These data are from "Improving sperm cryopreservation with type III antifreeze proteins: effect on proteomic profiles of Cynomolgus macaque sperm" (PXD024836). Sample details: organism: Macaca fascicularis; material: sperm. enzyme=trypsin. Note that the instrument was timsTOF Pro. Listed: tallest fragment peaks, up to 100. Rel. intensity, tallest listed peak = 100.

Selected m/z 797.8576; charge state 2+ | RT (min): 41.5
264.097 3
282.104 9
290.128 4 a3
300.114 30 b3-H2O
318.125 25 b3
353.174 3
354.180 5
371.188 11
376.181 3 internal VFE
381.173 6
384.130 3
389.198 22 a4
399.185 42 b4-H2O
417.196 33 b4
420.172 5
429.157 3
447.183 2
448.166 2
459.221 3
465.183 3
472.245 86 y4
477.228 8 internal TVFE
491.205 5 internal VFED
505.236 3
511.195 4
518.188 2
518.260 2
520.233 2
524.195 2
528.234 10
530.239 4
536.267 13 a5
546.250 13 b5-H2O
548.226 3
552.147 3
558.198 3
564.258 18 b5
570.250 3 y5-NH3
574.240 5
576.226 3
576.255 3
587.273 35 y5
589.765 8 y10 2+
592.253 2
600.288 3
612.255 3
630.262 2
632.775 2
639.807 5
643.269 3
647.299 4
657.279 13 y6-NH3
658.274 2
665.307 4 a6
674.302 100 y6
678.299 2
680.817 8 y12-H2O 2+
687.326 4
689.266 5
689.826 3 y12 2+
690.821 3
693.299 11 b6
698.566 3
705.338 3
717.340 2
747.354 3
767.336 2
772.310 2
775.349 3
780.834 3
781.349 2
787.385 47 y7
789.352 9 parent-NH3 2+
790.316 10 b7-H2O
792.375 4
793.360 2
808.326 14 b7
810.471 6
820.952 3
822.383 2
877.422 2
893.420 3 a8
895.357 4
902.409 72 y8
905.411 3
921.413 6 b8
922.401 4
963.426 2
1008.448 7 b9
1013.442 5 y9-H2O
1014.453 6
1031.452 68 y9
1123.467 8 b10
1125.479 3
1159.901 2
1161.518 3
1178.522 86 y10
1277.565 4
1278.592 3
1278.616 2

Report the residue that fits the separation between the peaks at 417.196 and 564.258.
Delta = 147.062; match: phenylalanine (F) (residue mass 147.068).

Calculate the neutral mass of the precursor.
A neutral mass of 1593.701 Da follows from (m/z − 1.00728) × 2.

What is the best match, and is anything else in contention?
1) ESTVFEDLSDPAER (confidence 99%)

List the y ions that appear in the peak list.
y4, y5, y6, y7, y8, y9, y10 and y12.

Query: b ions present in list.
b3, b4, b5, b6, b7, b8, b9 and b10.

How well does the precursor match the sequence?
That is an error of -9.5 ppm, since the calculated m/z is 797.8652.